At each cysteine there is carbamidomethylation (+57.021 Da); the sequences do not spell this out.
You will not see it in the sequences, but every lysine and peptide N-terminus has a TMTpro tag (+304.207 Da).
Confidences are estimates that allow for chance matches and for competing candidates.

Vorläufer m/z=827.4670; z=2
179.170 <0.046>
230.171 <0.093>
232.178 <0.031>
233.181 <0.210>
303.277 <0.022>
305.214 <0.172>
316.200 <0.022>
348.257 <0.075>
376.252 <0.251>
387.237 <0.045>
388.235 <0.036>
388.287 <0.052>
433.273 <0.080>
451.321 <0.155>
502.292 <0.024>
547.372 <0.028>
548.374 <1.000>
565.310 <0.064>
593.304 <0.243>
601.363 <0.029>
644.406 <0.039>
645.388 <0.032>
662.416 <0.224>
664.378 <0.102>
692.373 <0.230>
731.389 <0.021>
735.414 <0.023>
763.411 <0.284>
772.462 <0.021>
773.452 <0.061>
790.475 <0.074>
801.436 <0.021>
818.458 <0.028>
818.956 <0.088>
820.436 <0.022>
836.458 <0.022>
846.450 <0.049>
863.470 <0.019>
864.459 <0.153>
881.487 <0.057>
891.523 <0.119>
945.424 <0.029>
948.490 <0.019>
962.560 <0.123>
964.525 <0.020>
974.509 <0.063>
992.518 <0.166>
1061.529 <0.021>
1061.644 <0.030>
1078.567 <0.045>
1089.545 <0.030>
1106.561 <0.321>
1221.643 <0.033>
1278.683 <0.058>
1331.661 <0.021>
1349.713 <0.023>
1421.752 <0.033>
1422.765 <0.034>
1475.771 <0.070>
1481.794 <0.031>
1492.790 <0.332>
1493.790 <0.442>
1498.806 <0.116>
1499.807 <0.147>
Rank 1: AGCVATQNPK (0.99)
Monoisotopic mass: 1652.9165 Da
Precursor mass error: +1.8 ppm
Explained intensity: 67%
Backbone bonds with an ion: 9 of 9
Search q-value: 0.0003
From protein: C-myc promoter-binding protein (DENND4A, Q7Z401)
Position in protein: 1135-1144
Species: Homo sapiens
Observed mass: 1652.919 Da
Marked peaks:
y(1): 451.321
y(2): 548.374
y(3): 662.416
y(4): 790.475
y(5): 891.523
y(6): 962.560
y(9): 1278.683
b(1): 376.252
b(2): 433.273
b(3): 593.304
b(4): 692.373
b(5): 763.411
b(6): 864.459
b(7): 992.518
b(8): 1106.561
y(3)-H2O: 644.406
y(3)-NH3: 645.388
y(4)-H2O: 772.462
y(4)-NH3: 773.452
b(6)-H2O: 846.450
b(7)-H2O: 974.509
a(1): 348.257
a(3): 565.310
a(4): 664.378
a(5): 735.414
a(6): 836.458
a(7): 964.525
a(8): 1078.567
p-H2O(2+): 818.458
p-NH3(2+): 818.956
intact tag: 305.214

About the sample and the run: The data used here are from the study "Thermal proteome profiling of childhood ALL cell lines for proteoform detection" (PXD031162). Source organism: Homo sapiens. The sample: material: cells; health: childhood B cell precursor acute lymphoblastic leukemia; extract: soluble protein after heat treatment; fraction: 57. The peptides result from digestion with trypsin. The spectra come from Q Exactive HF, and fragmentation was by HCD.